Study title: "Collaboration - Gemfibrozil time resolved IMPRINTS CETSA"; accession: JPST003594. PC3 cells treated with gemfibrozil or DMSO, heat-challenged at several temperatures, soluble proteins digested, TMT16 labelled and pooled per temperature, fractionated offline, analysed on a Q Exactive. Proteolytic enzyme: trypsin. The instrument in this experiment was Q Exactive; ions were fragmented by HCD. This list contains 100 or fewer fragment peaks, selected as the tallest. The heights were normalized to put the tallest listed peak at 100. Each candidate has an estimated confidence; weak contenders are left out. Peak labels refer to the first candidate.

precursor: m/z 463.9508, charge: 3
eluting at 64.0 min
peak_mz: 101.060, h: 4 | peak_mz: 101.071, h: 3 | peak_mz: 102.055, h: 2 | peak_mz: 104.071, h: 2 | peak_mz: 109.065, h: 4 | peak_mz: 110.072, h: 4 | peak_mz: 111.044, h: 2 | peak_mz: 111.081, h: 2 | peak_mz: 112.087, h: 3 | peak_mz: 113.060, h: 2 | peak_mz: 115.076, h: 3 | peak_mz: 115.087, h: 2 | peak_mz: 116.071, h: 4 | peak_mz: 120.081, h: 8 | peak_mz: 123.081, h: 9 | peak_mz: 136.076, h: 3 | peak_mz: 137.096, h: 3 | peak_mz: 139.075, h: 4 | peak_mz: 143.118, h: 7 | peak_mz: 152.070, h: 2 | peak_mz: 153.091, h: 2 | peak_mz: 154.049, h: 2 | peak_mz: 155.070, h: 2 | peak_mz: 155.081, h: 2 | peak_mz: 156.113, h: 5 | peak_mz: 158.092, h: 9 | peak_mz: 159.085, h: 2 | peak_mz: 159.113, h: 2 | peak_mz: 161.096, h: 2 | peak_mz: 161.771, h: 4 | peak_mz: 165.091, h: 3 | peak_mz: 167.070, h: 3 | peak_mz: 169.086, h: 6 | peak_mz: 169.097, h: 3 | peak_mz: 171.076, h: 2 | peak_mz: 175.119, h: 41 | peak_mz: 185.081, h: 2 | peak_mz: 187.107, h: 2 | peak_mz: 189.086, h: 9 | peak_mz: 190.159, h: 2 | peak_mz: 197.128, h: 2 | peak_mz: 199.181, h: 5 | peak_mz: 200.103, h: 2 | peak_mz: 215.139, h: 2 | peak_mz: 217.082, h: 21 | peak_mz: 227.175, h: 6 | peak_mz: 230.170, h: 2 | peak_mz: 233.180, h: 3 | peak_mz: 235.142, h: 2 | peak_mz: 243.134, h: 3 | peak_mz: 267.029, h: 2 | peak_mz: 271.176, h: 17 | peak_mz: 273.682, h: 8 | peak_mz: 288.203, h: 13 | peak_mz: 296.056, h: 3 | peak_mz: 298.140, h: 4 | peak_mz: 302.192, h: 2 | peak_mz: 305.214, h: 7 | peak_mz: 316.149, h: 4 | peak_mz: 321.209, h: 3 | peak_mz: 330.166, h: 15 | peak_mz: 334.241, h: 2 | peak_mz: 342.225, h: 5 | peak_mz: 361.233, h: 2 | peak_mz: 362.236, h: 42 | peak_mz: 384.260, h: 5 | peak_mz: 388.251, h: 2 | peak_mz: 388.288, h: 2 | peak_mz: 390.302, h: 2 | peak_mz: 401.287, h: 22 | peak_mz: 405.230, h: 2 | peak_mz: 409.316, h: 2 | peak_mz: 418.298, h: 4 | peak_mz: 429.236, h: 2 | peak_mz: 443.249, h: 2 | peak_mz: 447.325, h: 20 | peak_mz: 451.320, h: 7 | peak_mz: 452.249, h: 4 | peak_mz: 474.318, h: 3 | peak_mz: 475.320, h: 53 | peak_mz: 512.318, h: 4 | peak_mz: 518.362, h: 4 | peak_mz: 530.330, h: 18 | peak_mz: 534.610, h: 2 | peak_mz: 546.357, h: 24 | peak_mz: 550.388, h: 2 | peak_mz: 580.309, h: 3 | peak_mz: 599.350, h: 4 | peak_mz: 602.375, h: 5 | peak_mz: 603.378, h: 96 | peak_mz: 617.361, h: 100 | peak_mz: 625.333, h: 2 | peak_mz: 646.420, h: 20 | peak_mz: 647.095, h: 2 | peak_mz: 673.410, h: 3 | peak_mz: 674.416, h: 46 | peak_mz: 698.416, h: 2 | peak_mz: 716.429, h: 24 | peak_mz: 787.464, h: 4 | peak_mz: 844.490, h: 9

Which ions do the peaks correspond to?
Imm-E (102.055); Imm-R-17 (112.087); y1-17 (158.092); internal VS-28 (159.113); internal VS-18 (169.097); y1 (175.119); internal VS (187.107); internal SE-28 (189.086); internal LL-28 (199.181); internal AGA (200.103); internal EL-28 (215.139); internal SE (217.082); internal LL (227.175); internal EL (243.134); y2-17 (271.176); y2 (288.203); internal VSE-18 (298.140); cleaved tag (305.214); internal VSE (316.149); internal SEL (330.166); a1 (334.241); b1 (362.236); y3-17 (384.260); y3 (401.287); internal VSEL (429.236); internal SELL (443.249); a2 (447.325); b2 (475.320); y4-18 (512.318); a3 (518.362); y4 (530.330); b3 (546.357); y5-18 (599.350); b4 (603.378); y5 (617.361); a5 (646.420); b5 (674.416); y6-18 (698.416); y6 (716.429); y7 (787.464); y8 (844.490)

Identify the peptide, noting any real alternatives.
[TMTpro]-GLAGAVSELLR (high, 99%)

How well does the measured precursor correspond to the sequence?
The expected m/z is 463.9510, making the error -0.5 ppm.

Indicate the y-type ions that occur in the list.
y1, y2, y3, y4, y5, y6, y7 and y8.

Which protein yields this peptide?
Talin-1 (TLN1, Q9Y490), residues 614 to 624.

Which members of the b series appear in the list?
b1, b2, b3, b4 and b5.